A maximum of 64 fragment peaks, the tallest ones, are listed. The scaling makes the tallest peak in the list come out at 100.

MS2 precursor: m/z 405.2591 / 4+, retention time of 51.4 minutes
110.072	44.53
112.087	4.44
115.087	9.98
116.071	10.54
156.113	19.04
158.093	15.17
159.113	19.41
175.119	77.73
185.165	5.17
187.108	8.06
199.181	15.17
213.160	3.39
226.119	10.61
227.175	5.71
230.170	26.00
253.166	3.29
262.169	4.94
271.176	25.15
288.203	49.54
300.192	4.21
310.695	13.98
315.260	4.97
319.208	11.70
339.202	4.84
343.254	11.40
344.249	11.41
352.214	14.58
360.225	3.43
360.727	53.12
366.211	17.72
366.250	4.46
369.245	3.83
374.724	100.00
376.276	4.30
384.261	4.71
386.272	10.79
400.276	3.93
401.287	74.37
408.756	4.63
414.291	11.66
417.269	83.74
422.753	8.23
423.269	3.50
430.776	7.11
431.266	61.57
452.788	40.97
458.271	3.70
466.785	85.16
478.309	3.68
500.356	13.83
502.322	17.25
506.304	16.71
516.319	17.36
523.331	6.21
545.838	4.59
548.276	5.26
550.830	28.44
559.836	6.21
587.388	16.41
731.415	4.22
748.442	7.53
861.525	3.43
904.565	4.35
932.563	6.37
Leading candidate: [TMT6plex]-RHPQLAVSVILR - 99%
Modified residues: a TMT 6/10/11-plex tag on the N-terminus | Molecular formula: C70[13C]4H129N22[15N]O17 | Calculated monoisotopic mass: 1617.0041 Da | Protein: Alpha-fetoprotein (AFP, P02771) | Protein positions: 361-372 | Stretches of unproven order: none
Annotation: 110.072 -> H immonium | 112.087 -> R-NH3 immonium | 158.093 -> y1-NH3 | 159.113 -> internal-VS-CO | 175.119 -> y1 | 185.165 -> internal-VI-CO | 187.108 -> internal-VS | 199.181 -> internal-IL-CO | 213.160 -> internal-VI | 226.119 -> internal-PQ | 227.175 -> internal-IL | 230.170 -> tag ion | 253.166 -> b2-H2O++ | 262.169 -> b2++ | 271.176 -> y2-NH3 | 288.203 -> y2 | 300.192 -> internal-SVI | 310.695 -> b3++ | 339.202 -> internal-PQL | 366.211 -> b4-NH3++ | 374.724 -> b4++ | 384.261 -> y3-NH3 | 386.272 -> b1 | 401.287 -> y3 | 422.753 -> b5-NH3++ | 431.266 -> b5++ | 458.271 -> b6-NH3++ | 466.785 -> b6++ | 500.356 -> y4 | 506.304 -> b2-NH3 | 516.319 -> b7++ | 523.331 -> b2 | 550.830 -> b8-H2O++ | 559.836 -> b8++ | 587.388 -> y5 | 731.415 -> b4-NH3 | 748.442 -> b4 | 861.525 -> b5 | 904.565 -> a6 | 932.563 -> b6

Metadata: Material from Homo sapiens was analysed. The sample: run type: fraction series; material: cells; fraction: 8. Digestion of the proteins employed trypsin. Spectra were acquired by HCD fragmentation; the instrument was Q Exactive HF.